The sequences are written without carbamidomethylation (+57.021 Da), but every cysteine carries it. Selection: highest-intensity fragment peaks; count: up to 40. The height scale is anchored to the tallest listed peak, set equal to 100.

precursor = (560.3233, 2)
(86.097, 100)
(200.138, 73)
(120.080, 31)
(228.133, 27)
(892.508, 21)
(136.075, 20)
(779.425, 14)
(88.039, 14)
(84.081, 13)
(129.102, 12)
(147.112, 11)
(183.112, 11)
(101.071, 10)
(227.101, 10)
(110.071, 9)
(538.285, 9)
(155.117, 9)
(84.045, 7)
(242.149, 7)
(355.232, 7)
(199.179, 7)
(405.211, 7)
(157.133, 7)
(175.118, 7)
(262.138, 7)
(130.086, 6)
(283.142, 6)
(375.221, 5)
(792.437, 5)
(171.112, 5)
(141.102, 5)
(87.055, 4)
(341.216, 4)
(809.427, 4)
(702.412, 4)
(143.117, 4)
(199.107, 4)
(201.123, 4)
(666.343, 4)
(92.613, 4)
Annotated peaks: {"84.045": "Q-NH3 immonium", "84.081": "K-NH3 immonium", "86.097": "L/I immonium", "87.055": "a(1)+", "88.039": "D immonium", "101.071": "Q immonium", "129.102": "y(1)-H2O+", "130.086": "y(1)-NH3+", "136.075": "Y immonium", "147.112": "y(1)+", "200.138": "a(2)+", "228.133": "b(2)+", "242.149": "internal LQ", "262.138": "y(2)+", "341.216": "b(3)+", "355.232": "internal ILQ", "375.221": "y(3)+", "405.211": "internal LQY", "538.285": "y(4)+", "666.343": "y(5)+", "779.425": "y(6)+", "892.508": "y(7)+"}
Suggested sequence: NIILQYLDK, 99%
PTMs: none
Calculated monoisotopic mass: 1118.6336 Da
Share of listed intensity explained: 74%
Bond coverage: 7 of 8
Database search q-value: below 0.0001
Source protein: Zgc:162396 (zgc:162396, A0A671VYS5)
Location: 28-36
Species: Sparus aurata
Neutral mass: 1118.632 Da
Order not fixed by the main ion series: N1-I2

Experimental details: The sample is from Sparus aurata. Sample details: material: skin mucus; treatment: hypoxia. Digestion enzyme: trypsin. Instrument of acquisition: Q Exactive.